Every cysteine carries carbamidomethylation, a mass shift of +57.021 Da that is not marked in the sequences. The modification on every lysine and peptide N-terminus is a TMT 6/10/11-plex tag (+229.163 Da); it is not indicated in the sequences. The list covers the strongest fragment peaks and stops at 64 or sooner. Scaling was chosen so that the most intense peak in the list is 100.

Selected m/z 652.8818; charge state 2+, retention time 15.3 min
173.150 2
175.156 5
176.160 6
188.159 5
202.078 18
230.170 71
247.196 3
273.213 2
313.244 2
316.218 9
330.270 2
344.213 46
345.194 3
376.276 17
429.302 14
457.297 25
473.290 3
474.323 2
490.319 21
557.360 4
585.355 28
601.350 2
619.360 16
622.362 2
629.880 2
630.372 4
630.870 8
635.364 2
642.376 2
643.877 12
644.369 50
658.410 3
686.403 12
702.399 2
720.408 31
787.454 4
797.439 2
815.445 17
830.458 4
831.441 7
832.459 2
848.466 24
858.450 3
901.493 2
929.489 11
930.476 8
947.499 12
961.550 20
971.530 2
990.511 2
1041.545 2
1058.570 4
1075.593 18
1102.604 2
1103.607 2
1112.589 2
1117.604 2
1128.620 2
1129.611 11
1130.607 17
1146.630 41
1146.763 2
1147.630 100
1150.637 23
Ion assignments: y1 at 376.28 | y2 at 490.32 | y3 at 619.36 | y4 at 720.41 | y5 at 848.47 | y6 at 961.55 | b1 at 344.21 | b2 at 457.30 | b3 at 585.36 | b4 at 686.40 | b5 at 815.45 | b6 at 929.49 | y2-NH3 at 473.29 | y3-H2O at 601.35 | y4-H2O at 702.40 | y5-H2O at 830.46 | y5-NH3 at 831.44 | b5-H2O at 797.44 | a1 at 316.22 | a2 at 429.30 | a3 at 557.36 | a4 at 658.41 | a5 at 787.45 | a6 at 901.49 | prec-H2O 2+ at 643.88 | prec-NH3 2+ at 644.37 | intact tag at 230.17
Interpretation: NLQTENK
Match confidence: high, 99%
Mods: only the fixed ones | Calculated mass: 1303.7502 Da | Error: -0.9 ppm | Backbone bonds with an ion: 6 of 6 | Neutral mass: 1303.749 Da | Residues the ladder does not order: none

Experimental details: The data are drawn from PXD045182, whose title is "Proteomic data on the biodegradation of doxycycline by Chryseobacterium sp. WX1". This sample is of Chryseobacterium sp. P567 origin. Experimental condition: strain: WX1; material: cells; time: 24 h; medium: doxycycline degradation medium. Enzymatic digestion was performed using trypsin. Spectra were acquired by HCD fragmentation; the instrument was Orbitrap Exploris 480.